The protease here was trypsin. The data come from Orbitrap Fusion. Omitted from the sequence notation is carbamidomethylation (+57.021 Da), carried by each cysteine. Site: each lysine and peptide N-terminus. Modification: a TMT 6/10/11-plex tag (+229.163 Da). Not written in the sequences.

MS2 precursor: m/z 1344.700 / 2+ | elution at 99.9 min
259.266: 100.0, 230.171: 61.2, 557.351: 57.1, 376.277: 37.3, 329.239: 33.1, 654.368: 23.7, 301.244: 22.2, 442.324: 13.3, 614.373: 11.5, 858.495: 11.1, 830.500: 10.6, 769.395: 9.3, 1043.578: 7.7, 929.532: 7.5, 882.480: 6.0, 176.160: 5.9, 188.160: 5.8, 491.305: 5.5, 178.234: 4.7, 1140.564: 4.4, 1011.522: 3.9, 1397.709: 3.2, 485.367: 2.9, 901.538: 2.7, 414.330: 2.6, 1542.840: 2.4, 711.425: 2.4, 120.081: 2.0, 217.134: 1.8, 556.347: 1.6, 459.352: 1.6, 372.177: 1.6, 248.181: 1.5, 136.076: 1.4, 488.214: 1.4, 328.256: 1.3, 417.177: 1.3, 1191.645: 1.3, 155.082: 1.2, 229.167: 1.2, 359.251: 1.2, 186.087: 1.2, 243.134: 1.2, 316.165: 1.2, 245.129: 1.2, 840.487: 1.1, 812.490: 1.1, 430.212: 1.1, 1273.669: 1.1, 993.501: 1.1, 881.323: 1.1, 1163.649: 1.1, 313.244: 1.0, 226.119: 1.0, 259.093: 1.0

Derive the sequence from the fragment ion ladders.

The precursor ion at m/z 1344.700 carries charge 2+, so its neutral mass is 2687.385 Da.

y series, reading in from the C-terminus, initial value water plus a proton (19.018):
y1 376.277: +357.259 = K(+229.16)
y2 491.305: +115.028 = D
y3 654.368: +163.063 = Y
y4 769.395: +115.027 = D
y5 882.480: +113.085 = L/I
y6 1011.522: +129.042 = E
y7 1140.564: +129.042 = E
y ion 1397.709: +257.145 = a gap, perhaps R + T
The last y ion falls 1290.68 short of MH+, which corresponds to a gap that this step does not resolve

b-ion ladder, read starting at the N-terminus, from a single proton (1.007):
b1 329.239: +328.232 = V with the terminal +229.16
b2 442.324: +113.085 = L/I
b3 557.351: +115.027 = D
b4 614.373: +57.022 = G
b5 711.425: +97.052 = P
b6 858.495: +147.070 = F
b7 929.532: +71.037 = A
b8 1043.578: +114.046 = N

Across the two ladders, b 1043.578 to the complement of y 1397.709: 248.11 = a gap, perhaps F + T

From these steps alone: VLDGPFAN[gap 248.11][gap 257.145]EELDYDK. Leu and Ile weigh the same, so both are written L.

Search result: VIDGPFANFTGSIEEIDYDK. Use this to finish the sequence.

- FT: calculated 248.116, observed 248.11
- GSI: calculated 257.138, observed 257.145
Total: 2687.374 Da calculated, 2687.385 Da from the precursor.

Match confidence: 0.99
Explained peaks: 120.081 Imm-F, 136.076 Imm-Y, 155.082 int GP, 186.087 int AN, 217.134 int PF-CO, 230.171 tag ion, 243.134 int IE, 245.129 int PF, 259.093 int EE, 301.244 a1, 316.165 int PFA, 329.239 b1, 359.251 y1-NH3, 372.177 int IEE, 376.277 y1, 414.330 a2, 417.177 int DGPF, 430.212 int PFAN, 442.324 b2, 491.305 y2, 557.351 b3, 614.373 b4, 654.368 y3, 711.425 b5, 769.395 y4, 830.500 a6, 840.487 b6-H2O, 858.495 b6, 882.480 y5, 901.538 a7, 929.532 b7, 1011.522 y6, 1043.578 b8, 1140.564 y7, 1397.709 y10